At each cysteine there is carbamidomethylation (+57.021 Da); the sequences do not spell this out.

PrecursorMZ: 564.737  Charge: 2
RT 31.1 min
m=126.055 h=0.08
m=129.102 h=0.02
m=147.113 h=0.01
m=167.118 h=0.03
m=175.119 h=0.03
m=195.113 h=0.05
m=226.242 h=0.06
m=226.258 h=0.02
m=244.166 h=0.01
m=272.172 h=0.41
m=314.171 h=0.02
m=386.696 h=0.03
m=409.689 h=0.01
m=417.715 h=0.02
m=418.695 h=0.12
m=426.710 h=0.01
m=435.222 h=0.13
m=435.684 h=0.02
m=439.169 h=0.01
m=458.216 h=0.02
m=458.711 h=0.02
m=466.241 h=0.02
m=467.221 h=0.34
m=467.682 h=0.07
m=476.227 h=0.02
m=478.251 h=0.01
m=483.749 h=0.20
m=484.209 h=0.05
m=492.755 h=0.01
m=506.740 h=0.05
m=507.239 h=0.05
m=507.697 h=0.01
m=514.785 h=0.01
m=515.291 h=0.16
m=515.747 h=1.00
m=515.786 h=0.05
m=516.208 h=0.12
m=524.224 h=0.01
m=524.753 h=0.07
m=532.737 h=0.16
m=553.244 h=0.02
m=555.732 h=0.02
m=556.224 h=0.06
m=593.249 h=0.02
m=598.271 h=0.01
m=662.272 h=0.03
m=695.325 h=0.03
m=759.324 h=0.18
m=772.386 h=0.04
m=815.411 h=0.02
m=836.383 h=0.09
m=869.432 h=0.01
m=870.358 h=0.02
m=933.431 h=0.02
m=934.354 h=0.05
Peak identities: [(175.119, "y1 +R"), (272.172, "y2 +P"), (439.169, "y3 +S[Phospho]"), (934.354, "y7"), (467.682, "y7++"), (516.208, "y8++ +P"), (195.113, "b2 +PP"), (553.244, "b5 +PM[Oxidation]N"), (478.251, "y4-H3PO4"), (836.383, "y7-H3PO4"), (870.358, "y7-CH4SO"), (418.695, "y7-H3PO4++"), (435.684, "y7-CH4SO++"), (933.431, "y8-H3PO4"), (467.221, "y8-H3PO4++"), (484.209, "y8-CH4SO++"), (507.697, "y8-NH3++"), (759.324, "b7-H3PO4"), (167.118, "a2"), (515.747, "p-H3PO4++"), (532.737, "p-CH4SO++"), (555.732, "p-H2O++"), (556.224, "p-NH3++"), (593.249, "internal-PPM[Oxidation]NH")]
ID: PPPM[Oxidation]NHS[Phospho]PR
Reliability: 0.99
Elemental formula: C44H70N15O16PS; Calculated mass: 1127.4583 Da; Matched intensity: 70%; Backbone bonds with an ion: 6 of 8; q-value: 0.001; Precursor neutral mass: 1127.459 Da

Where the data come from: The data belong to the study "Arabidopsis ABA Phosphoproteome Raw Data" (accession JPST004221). Source organism: Arabidopsis thaliana. Experimental condition: strain: Col-0; genotype: wild type; material: root; treatment: abscisic acid (ABA); dose: 50 µM; time: 0 min; extract: phosphopeptide enrichment (HAMMOC). The proteins were cleaved with trypsin. The spectra come from Q Exactive, and fragmentation was by HCD.